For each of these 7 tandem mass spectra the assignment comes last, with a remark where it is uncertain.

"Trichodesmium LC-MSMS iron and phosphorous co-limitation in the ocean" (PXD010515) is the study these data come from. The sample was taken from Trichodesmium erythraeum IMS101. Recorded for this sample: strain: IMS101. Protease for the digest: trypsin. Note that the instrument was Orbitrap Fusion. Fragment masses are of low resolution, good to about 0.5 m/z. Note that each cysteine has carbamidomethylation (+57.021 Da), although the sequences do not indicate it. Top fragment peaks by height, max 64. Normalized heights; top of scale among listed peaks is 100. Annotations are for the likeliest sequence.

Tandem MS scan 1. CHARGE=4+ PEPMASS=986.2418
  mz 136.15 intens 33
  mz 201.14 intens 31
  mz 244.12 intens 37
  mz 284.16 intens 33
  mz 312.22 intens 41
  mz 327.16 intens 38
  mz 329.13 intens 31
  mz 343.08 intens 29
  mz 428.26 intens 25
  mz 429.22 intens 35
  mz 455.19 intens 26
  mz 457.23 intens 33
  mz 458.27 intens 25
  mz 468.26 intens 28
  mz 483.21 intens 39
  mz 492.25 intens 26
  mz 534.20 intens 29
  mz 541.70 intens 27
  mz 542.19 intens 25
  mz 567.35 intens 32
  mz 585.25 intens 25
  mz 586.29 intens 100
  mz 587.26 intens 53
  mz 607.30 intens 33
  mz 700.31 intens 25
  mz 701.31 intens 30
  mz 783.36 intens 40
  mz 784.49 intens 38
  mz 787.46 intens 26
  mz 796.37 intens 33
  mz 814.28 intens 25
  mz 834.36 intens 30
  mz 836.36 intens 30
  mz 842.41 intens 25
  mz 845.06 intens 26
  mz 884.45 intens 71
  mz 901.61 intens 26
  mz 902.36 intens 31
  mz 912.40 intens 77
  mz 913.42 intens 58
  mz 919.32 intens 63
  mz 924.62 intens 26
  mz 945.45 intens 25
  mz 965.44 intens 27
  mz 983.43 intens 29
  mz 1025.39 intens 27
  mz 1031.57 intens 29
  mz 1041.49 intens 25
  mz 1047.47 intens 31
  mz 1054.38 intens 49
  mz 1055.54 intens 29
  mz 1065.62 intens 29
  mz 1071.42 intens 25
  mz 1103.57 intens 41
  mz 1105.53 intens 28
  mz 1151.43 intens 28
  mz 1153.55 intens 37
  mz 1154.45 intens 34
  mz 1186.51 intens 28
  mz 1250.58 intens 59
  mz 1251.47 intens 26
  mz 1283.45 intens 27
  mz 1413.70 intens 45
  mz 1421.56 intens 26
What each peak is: 586.29 -> y(5) | 701.31 -> y(6) +D | 912.40 -> y(8) +PN | 983.43 -> y(9) +A | 492.25 -> y(9)(2+) | 1054.38 -> y(10) +A | 1153.55 -> y(11) +V | 1103.57 -> y(20)(2+) | 534.20 -> b(5) | 919.32 -> b(9) | 541.70 -> b(10)(2+) +Y | 965.44 -> y(9)-H2O | 902.36 -> b(9)-NH3 | 136.15 -> Y immonium | 913.42 -> y(8) 13C | 1055.54 -> y(10) 13C | 1154.45 -> y(11) 13C
Shortlist:
* LM[+15.9949]SADANAEYAEIIEVDLNEIKEPIVAAPNDPDNIK via the M+1 peak: very likely
Explained intensity: 32%; Observed mass: 3940.938 Da (M+1 peak)

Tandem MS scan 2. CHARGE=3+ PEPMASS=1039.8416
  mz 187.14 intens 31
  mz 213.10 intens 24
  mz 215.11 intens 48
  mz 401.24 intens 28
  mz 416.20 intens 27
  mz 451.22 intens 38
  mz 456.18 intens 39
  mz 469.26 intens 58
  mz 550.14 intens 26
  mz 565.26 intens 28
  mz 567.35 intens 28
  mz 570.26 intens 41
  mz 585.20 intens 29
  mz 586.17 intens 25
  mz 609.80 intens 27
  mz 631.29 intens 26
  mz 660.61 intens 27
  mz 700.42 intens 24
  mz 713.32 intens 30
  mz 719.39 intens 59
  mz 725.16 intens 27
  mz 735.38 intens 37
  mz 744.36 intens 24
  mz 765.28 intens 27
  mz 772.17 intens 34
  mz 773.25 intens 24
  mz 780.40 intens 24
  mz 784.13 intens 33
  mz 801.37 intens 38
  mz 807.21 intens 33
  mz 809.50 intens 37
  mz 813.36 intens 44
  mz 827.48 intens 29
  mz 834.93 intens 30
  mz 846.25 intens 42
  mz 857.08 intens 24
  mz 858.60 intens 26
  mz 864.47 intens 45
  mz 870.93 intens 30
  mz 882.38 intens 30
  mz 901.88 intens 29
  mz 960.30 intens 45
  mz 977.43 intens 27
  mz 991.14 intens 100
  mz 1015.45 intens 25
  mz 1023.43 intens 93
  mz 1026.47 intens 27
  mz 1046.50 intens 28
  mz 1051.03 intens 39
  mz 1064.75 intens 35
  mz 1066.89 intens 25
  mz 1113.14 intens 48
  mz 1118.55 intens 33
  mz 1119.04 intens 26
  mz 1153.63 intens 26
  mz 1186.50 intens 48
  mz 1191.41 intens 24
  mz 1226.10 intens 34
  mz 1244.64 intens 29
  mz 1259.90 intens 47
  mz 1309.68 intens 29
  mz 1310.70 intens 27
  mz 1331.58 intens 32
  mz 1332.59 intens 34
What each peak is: 469.26 -> y(4) | 801.37 -> y(7) +FAN | 401.24 -> y(7)(2+) | 1015.45 -> y(9) +TL | 1244.64 -> y(11) +ND | 1331.58 -> y(12) +S | 1191.41 -> y(21)(2+) | 215.11 -> b(2) +LT | 735.38 -> b(7) | 451.22 -> y(4)-H2O | 565.26 -> y(5)-H2O | 631.29 -> b(6)-NH3 | 187.14 -> a(2) | 416.20 -> a(4) | 1046.50 -> a(10)
Shortlist:
* LTTQGFSPQNQGVWIQSNDTLFANHQGK via the M+1 peak: toss-up
* LTTQGFSPQN[+0.9840]QGVWIQSNDTLFANHQGK: long shot
* LTTQ[+0.9840]GFSPQNQGVWIQSNDTLFANHQGK: long shot
* LTTQGFSPQNQGVWIQ[+0.9840]SNDTLFANHQGK: long shot
The 1 Da shift has two readings: isotope or deamidation.
Observed mass: 3116.503 Da (M+1 peak)

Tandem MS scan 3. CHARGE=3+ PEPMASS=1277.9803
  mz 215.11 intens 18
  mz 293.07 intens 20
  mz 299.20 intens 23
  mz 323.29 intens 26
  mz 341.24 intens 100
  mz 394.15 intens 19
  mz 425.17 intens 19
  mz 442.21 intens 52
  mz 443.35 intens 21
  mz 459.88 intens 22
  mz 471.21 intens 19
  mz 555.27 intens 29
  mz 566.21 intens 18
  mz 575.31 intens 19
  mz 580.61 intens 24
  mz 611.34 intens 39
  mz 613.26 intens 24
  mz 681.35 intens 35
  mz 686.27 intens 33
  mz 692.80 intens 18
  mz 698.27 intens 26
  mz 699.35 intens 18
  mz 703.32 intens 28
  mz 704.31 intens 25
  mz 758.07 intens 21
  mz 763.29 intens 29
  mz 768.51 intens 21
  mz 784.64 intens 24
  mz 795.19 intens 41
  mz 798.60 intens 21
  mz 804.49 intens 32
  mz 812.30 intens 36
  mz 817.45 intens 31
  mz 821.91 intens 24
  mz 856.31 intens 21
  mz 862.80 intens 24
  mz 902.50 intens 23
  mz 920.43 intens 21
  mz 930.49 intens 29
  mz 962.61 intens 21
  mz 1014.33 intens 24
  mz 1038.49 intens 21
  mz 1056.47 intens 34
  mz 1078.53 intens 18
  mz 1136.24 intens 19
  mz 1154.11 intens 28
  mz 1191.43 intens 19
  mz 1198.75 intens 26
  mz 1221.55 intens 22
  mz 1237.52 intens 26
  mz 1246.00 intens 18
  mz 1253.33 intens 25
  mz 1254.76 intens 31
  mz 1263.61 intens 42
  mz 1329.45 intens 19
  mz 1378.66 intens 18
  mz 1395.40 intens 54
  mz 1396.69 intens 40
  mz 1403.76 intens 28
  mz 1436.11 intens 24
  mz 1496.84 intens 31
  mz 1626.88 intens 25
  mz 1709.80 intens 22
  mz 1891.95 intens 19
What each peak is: 341.24 -> y(3) +PPK | 856.31 -> y(7) | 1395.40 -> y(12) | 1496.84 -> y(13) +T | 293.07 -> b(2) +EY | 962.61 -> b(8) | 1403.76 -> b(12) | 1891.95 -> b(17) | 323.29 -> y(3)-H2O | 1378.66 -> y(12)-NH3 | 703.32 -> b(6)-H2O
Shortlist:
* EYITTLIKPQSESSANETLTQTPQTNVEEEKPPK via the M+1 peak: very likely
Explained intensity: 21%; Observed mass: 3830.919 Da (M+1 peak)

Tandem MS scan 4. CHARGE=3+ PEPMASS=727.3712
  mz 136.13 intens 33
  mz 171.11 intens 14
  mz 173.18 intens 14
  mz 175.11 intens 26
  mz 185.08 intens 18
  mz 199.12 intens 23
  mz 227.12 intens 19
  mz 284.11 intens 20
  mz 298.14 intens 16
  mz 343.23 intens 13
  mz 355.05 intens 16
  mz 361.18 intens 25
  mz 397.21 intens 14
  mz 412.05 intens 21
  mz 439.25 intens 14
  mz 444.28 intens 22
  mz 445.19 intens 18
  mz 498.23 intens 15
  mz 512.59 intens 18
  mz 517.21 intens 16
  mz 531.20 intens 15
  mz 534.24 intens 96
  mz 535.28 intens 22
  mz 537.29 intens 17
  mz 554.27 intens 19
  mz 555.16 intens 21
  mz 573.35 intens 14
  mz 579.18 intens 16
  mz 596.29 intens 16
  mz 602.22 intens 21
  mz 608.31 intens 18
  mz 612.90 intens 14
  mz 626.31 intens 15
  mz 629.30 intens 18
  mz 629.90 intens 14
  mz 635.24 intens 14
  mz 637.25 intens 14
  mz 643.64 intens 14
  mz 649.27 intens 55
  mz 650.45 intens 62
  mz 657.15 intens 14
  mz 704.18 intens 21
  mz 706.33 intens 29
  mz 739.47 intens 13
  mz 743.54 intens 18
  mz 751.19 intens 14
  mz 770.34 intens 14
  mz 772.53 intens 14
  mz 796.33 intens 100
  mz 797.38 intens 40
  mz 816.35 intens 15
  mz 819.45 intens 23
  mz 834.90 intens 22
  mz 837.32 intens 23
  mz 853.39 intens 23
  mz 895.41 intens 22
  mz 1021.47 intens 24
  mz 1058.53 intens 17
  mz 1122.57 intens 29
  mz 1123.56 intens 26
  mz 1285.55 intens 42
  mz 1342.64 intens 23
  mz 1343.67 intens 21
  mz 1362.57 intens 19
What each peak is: 175.11 -> y(1) +R | 534.24 -> y(5) | 649.27 -> y(6) +D | 796.33 -> y(7) +F | 895.41 -> y(8) +V | 1058.53 -> y(9) +Y | 171.11 -> b(2) +LG | 343.23 -> b(4) +AT | 706.33 -> b(7) +LIH | 819.45 -> b(8) +I | 1122.57 -> b(11) +STD | 1285.55 -> b(12) +Y | 643.64 -> b(12)(2+) | 517.21 -> y(5)-NH3 | 136.13 -> Y immonium | 535.28 -> y(5) 13C | 797.38 -> y(7) 13C | 1123.56 -> b(11) 13C
Shortlist:
* LGATLIHISTDYVFDGSQSR: near certain
Explained intensity: 42%; Observed mass: 2179.092 Da

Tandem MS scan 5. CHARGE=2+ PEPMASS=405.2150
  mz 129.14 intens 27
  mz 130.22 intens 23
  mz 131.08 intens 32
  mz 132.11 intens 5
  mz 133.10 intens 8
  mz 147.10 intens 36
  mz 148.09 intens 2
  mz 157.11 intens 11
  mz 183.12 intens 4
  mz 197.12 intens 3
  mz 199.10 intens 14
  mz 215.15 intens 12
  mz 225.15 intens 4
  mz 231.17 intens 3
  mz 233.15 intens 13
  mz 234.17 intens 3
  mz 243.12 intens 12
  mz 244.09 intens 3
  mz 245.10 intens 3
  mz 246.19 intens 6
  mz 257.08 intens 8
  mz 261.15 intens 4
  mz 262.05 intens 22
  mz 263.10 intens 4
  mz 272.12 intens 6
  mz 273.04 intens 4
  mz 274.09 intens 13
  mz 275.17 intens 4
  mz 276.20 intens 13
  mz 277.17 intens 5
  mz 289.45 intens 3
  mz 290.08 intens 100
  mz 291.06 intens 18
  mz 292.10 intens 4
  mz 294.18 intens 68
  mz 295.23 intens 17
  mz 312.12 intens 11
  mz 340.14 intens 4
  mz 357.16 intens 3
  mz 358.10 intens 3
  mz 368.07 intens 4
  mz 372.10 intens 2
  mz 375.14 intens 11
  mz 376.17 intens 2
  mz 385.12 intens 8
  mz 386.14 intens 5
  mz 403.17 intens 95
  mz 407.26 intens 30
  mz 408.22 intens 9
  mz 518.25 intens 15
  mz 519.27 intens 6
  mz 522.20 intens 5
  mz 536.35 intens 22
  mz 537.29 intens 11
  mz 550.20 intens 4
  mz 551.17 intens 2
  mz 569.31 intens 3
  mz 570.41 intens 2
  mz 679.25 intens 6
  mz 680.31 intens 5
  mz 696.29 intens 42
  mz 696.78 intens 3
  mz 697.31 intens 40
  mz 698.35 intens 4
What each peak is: 407.26 -> y(3) +FQI | 233.15 -> b(2) +MT | 290.08 -> b(3) +G | 403.17 -> b(4) +L | 550.20 -> b(5) +F | 243.12 -> y(2)-NH3 | 215.15 -> b(2)-H2O | 272.12 -> b(3)-H2O | 385.12 -> b(4)-H2O | 262.05 -> a(3) | 408.22 -> y(3) 13C
Shortlist:
* MTGLFQI: very likely
Explained intensity: 36%; Observed mass: 808.415 Da

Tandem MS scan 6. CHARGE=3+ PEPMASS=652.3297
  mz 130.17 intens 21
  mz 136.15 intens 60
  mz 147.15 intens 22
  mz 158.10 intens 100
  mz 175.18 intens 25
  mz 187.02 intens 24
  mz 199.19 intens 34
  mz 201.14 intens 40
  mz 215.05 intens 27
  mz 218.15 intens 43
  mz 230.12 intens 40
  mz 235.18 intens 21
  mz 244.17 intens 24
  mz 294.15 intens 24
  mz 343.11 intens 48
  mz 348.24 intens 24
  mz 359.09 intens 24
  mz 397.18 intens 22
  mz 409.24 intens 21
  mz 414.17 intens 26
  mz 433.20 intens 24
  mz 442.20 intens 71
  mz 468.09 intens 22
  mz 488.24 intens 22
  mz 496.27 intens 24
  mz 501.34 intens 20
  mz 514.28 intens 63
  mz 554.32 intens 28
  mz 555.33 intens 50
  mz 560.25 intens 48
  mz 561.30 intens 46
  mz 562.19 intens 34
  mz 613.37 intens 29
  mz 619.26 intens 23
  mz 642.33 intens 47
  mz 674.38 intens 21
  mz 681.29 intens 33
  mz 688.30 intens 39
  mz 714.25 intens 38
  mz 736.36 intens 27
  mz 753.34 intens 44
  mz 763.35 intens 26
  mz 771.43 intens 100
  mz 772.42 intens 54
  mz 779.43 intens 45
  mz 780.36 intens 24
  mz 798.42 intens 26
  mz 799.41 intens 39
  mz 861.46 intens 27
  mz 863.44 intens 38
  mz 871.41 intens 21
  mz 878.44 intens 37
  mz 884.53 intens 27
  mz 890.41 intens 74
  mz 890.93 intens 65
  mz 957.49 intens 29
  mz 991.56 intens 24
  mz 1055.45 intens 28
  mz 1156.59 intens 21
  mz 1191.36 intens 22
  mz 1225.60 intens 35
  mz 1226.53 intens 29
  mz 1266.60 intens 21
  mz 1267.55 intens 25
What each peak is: nothing assigned
Shortlist: no confident match
Observed mass: 1953.967 Da

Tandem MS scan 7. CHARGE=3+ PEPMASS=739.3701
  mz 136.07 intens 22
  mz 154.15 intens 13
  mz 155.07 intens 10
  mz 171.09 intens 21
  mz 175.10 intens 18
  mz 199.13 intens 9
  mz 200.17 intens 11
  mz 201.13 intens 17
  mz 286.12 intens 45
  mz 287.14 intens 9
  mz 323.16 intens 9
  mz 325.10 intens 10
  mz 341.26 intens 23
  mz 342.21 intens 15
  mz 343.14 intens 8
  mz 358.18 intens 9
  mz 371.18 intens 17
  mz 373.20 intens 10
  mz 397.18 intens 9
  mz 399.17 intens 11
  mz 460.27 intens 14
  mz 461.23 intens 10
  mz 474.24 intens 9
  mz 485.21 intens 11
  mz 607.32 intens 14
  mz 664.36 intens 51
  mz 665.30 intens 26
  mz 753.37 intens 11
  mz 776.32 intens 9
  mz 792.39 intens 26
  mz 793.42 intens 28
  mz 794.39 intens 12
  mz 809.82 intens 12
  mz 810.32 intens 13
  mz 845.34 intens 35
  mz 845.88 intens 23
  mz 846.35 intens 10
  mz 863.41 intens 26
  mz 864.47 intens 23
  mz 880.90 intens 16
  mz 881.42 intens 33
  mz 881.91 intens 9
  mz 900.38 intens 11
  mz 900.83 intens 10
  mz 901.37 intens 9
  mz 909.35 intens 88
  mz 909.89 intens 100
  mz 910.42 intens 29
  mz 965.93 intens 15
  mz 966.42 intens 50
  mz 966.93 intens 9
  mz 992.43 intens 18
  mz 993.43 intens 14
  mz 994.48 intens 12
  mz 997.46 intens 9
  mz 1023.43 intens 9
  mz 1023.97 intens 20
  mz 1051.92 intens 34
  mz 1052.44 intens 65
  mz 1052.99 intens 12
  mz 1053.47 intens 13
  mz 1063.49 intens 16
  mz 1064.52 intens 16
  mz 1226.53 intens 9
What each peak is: 175.10 -> y(1) +R | 373.20 -> y(3) +VV | 460.27 -> y(4) +S | 607.32 -> y(5) +F | 664.36 -> y(6) +G | 792.39 -> y(7) +Q | 863.41 -> y(8) +A | 992.43 -> y(9) +E | 1063.49 -> y(10) +A | 1226.53 -> y(11) +Y | 753.37 -> y(13)(2+) +QE[+21.9819] | 810.32 -> y(14)(2+) +I | 845.34 -> y(15)(2+) +A | 881.42 -> y(16)(2+) +A | 909.89 -> y(17)(2+) +G | 966.42 -> y(18)(2+) +I | 1023.97 -> y(19)(2+) +D | 1052.44 -> y(20)(2+) +G | 171.09 -> b(2) +IG | 286.12 -> b(3) +D | 399.17 -> b(4) +I | 371.18 -> a(4) | 136.07 -> Y immonium | 665.30 -> y(6) 13C | 993.43 -> y(9) 13C
Shortlist:
* IGDIGAAIQEYAEAQGFSVVR with a sodium ion in place of a proton (+21.982 Da); the site is not settled: very likely
Observed mass: 2215.088 Da